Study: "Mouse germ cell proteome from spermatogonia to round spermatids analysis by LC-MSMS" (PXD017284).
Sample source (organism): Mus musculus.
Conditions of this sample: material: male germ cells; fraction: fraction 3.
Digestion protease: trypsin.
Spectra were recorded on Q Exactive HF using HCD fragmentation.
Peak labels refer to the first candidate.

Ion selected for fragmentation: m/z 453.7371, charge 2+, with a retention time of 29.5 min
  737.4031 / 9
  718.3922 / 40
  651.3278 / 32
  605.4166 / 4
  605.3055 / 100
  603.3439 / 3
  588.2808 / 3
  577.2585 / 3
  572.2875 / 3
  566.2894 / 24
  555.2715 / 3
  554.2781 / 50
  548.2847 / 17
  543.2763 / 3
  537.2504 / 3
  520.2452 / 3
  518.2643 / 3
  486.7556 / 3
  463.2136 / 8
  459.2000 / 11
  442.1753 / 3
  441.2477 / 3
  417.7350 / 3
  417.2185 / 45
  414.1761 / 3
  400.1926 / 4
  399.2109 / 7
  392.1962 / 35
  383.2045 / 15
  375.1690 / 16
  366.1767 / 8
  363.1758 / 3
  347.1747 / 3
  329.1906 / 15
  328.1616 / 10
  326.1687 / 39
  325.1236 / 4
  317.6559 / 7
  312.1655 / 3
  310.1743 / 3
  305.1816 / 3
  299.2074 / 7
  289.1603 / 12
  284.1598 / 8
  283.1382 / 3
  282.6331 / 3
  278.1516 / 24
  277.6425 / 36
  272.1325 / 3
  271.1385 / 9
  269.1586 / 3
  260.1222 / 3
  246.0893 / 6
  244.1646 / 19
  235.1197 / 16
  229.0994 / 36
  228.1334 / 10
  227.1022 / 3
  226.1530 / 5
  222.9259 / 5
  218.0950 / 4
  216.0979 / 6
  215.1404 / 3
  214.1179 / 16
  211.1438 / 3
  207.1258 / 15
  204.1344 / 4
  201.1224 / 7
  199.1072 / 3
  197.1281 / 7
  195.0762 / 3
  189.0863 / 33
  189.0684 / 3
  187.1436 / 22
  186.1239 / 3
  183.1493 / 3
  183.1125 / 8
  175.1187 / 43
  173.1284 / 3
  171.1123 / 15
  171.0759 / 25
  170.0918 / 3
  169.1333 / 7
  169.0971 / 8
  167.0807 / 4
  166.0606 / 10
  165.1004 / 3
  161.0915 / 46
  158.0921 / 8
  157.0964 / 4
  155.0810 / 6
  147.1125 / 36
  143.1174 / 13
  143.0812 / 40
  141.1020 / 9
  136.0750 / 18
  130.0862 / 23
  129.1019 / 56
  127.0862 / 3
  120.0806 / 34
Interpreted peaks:
y1-H2O+: 129.1019
y1-NH3+: 130.0862
y1+: 147.1125
a2+: 161.0915
b2-H2O+: 171.0759
b2+: 189.0863
int(GGV): 214.1179
int(LGG): 228.1334
int(GVN): 271.1385
y2+: 278.1516
b3-H2O+: 284.1598
int(GGVN): 328.1616
y3-NH3+: 375.1690
y3+: 392.1962
y5+: 548.2847
y6-NH3+: 588.2808
y6+: 605.3055
y7+: 718.3922
Peptide: STLGGVNMK
Confidence in the match: 0.99
PTMs: none | Elemental formula: C37H67N11O13S | Monoisotopic mass: 905.4641 Da | Explained intensity: 38% | Protein: Testicular spindle-associated protein SHCBP1L (Shcbp1l, Q3TTP0) | Species: Mus musculus